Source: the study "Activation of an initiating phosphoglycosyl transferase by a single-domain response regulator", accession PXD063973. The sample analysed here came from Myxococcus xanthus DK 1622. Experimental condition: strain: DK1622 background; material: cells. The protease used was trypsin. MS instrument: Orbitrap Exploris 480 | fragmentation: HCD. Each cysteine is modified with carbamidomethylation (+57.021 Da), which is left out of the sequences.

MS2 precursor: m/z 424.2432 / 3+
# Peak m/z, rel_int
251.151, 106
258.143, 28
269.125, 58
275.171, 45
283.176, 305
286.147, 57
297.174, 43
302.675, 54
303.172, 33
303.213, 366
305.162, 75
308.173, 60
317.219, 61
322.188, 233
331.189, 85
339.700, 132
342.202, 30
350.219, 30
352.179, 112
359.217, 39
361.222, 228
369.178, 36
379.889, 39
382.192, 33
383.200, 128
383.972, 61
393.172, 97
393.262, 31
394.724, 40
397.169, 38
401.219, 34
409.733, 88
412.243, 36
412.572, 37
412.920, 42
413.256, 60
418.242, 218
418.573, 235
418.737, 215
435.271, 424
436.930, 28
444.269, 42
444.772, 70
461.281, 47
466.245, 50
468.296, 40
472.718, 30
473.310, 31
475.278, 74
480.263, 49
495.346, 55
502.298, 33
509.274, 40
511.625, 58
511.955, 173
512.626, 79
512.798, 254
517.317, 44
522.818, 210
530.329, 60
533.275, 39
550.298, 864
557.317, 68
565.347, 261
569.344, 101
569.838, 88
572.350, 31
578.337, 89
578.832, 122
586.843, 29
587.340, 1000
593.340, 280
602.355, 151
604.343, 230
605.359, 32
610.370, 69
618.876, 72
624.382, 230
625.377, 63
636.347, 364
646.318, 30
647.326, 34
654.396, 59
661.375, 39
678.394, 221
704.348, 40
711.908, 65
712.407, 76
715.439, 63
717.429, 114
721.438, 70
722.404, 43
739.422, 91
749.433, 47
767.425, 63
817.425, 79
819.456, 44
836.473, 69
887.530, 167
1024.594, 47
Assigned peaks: 297.174: b5^2+, 305.162: y2-NH3, 322.188: y2, 331.189: y5-NH3^2+, 339.700: y5^2+, 361.222: b6^2+, 383.200: b3, 409.733: b7-H2O^2+, 418.242: p-H2O^3+, 418.573: p-NH3^3+, 418.737: b7^2+, 435.271: y3, 444.772: y7^2+, 475.278: b8^2+, 480.263: b4, 522.818: y8^2+, 533.275: y4-NH3, 550.298: y4, 565.347: a5, 578.337: y9-H2O^2+, 578.832: y9-NH3^2+, 587.340: y9^2+, 593.340: b5, 661.375: y5-NH3, 678.394: y5, 721.438: b6, 836.473: b7
Top candidate: PERPIKDIFR, fairly confident
Modifications: none | Formula: C58H95N17O15 | Calculated mass: 1269.7194 Da | Precursor mass error: -9.1 ppm | Matched intensity: 50% | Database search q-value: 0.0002 | Source protein: NADH-quinone oxidoreductase subunit C (nuoC, Q1D8S6) | Neutral mass: 1269.708 Da | Order not shown by the fragments: F9-R10